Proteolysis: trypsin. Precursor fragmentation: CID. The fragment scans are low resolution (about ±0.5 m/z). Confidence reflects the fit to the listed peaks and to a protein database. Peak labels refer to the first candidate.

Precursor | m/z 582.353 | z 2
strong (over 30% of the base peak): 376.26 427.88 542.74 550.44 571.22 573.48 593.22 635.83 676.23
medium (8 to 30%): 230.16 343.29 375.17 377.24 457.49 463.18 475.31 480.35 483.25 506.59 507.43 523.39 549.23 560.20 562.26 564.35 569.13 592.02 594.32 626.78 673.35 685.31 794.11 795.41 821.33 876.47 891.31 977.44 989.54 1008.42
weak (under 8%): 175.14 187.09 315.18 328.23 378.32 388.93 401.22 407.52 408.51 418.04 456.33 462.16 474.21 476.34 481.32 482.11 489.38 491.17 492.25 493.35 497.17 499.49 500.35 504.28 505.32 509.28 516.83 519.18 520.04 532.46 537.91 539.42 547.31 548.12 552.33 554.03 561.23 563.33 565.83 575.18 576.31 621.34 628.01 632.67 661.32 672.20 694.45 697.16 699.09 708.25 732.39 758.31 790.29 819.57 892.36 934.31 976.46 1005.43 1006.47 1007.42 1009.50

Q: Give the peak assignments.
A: y1 at 175.14; y4 at 492.25; y5 at 593.22; y6 at 708.25; y7 at 821.33; b1 at 343.29; b2 at 456.33; b3 at 571.22; b4 at 672.20; b6 at 876.47; b7 at 989.54; y5-H2O at 575.18; a1 at 315.18; p-H2O^2 at 573.48; y5 13C at 594.32

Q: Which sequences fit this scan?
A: (+229.16)-LIDTFGIR, 0.99

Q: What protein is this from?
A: Frizzled-6 (FZD6, O60353), residues 109 to 116.

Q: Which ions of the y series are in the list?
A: y1, y4, y5, y6 and y7.

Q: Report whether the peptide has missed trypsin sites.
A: No missed sites.

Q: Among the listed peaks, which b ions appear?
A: b1, b2, b3, b4, b6 and b7.